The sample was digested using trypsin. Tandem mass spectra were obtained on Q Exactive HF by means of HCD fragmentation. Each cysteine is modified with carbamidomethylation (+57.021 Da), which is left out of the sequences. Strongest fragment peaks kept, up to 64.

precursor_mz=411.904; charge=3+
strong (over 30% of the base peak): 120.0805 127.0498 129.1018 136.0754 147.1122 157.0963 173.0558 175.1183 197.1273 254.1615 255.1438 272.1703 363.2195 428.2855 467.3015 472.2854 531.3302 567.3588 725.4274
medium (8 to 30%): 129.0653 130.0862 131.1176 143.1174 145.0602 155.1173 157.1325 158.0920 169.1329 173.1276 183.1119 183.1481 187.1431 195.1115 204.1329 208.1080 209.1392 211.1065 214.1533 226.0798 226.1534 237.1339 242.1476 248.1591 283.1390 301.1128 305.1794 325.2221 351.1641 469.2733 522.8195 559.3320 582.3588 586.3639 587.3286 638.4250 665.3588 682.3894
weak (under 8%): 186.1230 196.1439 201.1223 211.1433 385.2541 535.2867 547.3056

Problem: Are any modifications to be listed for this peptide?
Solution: Modifications to report: none.

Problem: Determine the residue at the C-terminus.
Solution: Arginine (R)

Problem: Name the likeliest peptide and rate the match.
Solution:
1. GDQLPRPVVPR (99%)

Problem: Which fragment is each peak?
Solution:
| m/z | ion |
|---|---|
| 145.0602 | a2 |
| 158.0920 | y1-NH3 |
| 173.0558 | b2 |
| 175.1183 | y1 |
| 186.1230 | y3²⁺ |
| 254.1615 | y2-H2O |
| 255.1438 | y2-NH3 |
| 272.1703 | y2 |
| 301.1128 | b3 |
| 467.3015 | y8²⁺ |
| 522.8195 | y9-NH3²⁺ |
| 531.3302 | y9²⁺ |
| 567.3588 | y5 |